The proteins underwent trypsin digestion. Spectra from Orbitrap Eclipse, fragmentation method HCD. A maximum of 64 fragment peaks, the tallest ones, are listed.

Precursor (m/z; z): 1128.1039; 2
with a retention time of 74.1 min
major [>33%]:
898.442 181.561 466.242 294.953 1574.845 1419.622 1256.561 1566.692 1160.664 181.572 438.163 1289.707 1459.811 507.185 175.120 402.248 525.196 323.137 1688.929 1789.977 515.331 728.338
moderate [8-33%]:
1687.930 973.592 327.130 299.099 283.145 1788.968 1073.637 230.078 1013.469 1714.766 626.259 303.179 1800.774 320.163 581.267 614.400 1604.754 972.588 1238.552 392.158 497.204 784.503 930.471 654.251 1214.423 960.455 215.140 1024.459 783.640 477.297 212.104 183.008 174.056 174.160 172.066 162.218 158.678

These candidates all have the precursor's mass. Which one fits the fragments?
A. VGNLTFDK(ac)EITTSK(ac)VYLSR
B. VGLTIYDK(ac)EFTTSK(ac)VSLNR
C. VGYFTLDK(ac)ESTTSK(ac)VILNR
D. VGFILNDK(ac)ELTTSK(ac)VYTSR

C, which is VGYFTLDK(ac)ESTTSK(ac)VILNR.

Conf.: 90%
Peak annotations:
175.12,y(1)
402.25,y(3)
515.33,y(4)
614.40,y(5)
784.50,y(6)
972.59,y(8)
1073.64,y(9)
1160.66,y(10)
1289.71,y(11)
1459.81,y(12)
1574.85,y(13)
1687.93,y(14)
1788.97,y(15)
320.16,b(3)
1688.93,y(14) 13C
1789.98,y(15) 13C